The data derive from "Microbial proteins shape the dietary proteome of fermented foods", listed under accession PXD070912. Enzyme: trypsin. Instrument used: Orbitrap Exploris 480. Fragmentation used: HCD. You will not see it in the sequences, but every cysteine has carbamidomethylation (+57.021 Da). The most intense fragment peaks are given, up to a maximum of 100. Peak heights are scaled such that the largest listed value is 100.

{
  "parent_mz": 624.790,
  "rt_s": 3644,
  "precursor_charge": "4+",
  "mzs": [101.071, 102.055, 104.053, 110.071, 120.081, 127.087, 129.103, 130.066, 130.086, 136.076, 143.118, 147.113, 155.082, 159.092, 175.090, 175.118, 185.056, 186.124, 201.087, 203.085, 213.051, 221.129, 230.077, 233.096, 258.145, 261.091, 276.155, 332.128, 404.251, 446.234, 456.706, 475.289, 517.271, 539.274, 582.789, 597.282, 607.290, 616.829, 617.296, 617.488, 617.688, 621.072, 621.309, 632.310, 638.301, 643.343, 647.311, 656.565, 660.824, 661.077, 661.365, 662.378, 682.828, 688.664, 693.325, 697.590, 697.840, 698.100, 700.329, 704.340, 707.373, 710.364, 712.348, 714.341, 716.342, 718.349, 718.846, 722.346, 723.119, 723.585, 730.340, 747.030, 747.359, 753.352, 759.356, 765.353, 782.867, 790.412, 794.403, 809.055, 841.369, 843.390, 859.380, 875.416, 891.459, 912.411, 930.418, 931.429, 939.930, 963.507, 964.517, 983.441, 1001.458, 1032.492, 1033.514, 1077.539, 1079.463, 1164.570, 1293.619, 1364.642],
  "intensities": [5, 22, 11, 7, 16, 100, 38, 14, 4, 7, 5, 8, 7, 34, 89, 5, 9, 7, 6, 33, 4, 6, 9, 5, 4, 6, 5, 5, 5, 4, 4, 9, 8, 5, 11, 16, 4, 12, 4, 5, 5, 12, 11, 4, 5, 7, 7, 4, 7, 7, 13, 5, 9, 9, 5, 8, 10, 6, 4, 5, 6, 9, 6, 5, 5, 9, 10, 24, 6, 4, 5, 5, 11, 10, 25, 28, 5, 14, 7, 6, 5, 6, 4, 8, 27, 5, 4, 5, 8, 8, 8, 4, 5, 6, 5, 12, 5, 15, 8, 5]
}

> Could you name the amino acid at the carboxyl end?
Lysine, symbol K.

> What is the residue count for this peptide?
Number of residues: 22.

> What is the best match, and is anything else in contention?
AMETGKEGQEAAESWTEWAKEK
Estimated confidence: 0.99

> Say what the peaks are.
ion	m/z
a2	175.090
y1-H2O	129.103
imm W	159.092
b2	203.085
y20³⁺	765.353
y7	891.459
y19³⁺	722.346
imm E	102.055
y9	1164.570
y6	790.412
y5	661.365
y8	1077.539
imm M	104.053
y9²⁺	582.789
y12²⁺ isotope	718.846
y18³⁺	688.664
y11²⁺	682.828
y12²⁺	718.349
y4	475.289
y16²⁺	939.930
y10	1293.619
y15²⁺	875.416
y1	147.113
y10²⁺	647.311
int GK	186.124
int EA	201.087
y5³⁺	221.129
int ME	261.091
y18²⁺	1032.492
y3	404.251
y8²⁺	539.274
y13²⁺	782.867
y10-H2O²⁺	638.301
b3	332.128
imm Q	101.071
y2	276.155
y11	1364.642
int ME-CO	233.096
y1-NH3	130.086
y7²⁺	446.234
y2-H2O	258.145

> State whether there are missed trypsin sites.
2, C-terminal to K6 and K20.

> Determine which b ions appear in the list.
b2 and b3.